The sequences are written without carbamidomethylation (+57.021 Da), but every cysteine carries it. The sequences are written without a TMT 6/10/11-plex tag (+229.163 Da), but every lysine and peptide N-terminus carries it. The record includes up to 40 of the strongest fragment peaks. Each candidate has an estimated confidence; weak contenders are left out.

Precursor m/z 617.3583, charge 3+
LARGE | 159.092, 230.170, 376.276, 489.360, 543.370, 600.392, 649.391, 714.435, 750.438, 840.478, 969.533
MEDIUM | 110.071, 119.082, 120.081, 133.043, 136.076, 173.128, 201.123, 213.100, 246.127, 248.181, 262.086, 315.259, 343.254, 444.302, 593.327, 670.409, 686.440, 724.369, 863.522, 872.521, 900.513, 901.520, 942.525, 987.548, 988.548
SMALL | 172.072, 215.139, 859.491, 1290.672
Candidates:
#1 LTVGNWSLTCLK [0.99]
Mods: only the fixed ones | Chemical formula: C78[13C]8H142N18[15N]2O22S | Theoretical neutral mass: 1849.0537 Da | Precursor error: -0.4 ppm | Backbone bonds with an ion: 11 of 11 | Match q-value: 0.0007 | Source protein: E3 ubiquitin-protein ligase HECTD1 (HECTD1, Q9ULT8) | Position in protein: 753-764 | Order taken from the database: none
Peak identities:
376.276 → y1
714.435 → b5
159.092 → imm. W
489.360 → y2
649.391 → y3
750.438 → y4
230.170 → whole tag
600.392 → b4
969.533 → b7-H2O
543.370 → b3
444.302 → b2
863.522 → y5
686.440 → a5
343.254 → b1
133.043 → imm. C(cam)
988.548 → b7 M+1
262.086 → TC internal
872.521 → a6
987.548 → b7
900.513 → b6
201.123 → TV internal
173.128 → TV-CO internal
315.259 → a1
1290.672 → y9-NH3
172.072 → GN internal
215.139 → LT internal

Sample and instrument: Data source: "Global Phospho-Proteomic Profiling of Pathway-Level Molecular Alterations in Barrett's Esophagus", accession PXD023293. Organism: Homo sapiens. Sample conditions: material: esophageal biopsy; multiplexed: Barrett's esophagus, paired adjacent normal and non-Barrett's control biopsies. Digestion: trypsin. Data were collected on Q Exactive HF-X. The software merged each recognised isotope cluster into one peak at charge 1.